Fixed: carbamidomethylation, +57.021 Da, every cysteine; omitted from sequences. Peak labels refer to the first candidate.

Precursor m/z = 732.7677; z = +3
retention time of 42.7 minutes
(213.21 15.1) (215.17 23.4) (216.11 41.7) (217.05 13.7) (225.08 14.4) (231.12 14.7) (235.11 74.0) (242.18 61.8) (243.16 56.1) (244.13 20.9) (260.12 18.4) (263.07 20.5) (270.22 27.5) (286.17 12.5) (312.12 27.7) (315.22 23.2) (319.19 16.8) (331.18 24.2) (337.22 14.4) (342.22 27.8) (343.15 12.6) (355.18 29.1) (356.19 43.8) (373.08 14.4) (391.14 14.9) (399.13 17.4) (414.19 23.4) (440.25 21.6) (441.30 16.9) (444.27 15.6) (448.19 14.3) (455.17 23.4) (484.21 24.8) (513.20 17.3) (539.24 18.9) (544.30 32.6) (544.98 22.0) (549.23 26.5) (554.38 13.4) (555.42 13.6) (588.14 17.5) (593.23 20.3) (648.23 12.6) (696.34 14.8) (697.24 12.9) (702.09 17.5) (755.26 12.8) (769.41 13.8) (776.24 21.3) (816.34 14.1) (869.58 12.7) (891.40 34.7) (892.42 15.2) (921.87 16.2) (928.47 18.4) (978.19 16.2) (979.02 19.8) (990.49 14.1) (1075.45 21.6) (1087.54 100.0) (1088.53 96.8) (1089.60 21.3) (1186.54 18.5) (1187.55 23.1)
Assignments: b2-NH3 or y4(2+) = 225.08; b2 = 242.18; y3 = 319.19; b3-H2O = 337.22; b3 = 355.18; y4 = 448.19; b4 = 484.21; y10(2+) = 544.30; y5 = 549.23; b10(2+) = 555.42; y6 = 648.23; b6 = 696.34; y7 = 776.24; y8 = 891.40; y8 iso1 = 892.42; y18(2+) = 978.19; y9 = 990.49; y10 = 1087.54; y11 = 1186.54
First choice: LKIEIVVSKVPVDQVTETAK, probability 0.99
Mods: none | Matched intensity: 32% | Bonds covered: 13 of 19 | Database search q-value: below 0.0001 | Species: Bacillus subtilis

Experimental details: The biological source of the sample is Bacillus subtilis subsp. subtilis NCIB 3610 = ATCC 6051 = DSM 10. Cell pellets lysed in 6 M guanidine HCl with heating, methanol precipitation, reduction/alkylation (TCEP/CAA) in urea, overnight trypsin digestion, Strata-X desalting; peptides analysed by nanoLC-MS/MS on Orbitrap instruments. Conditions of this sample: strain: NCIB 3610; material: pellicle biofilm cells; time: 28 h. Protease for the digest: trypsin. Ion dissociation was performed by HCD. Fragment m/z values are accurate only to about 0.5.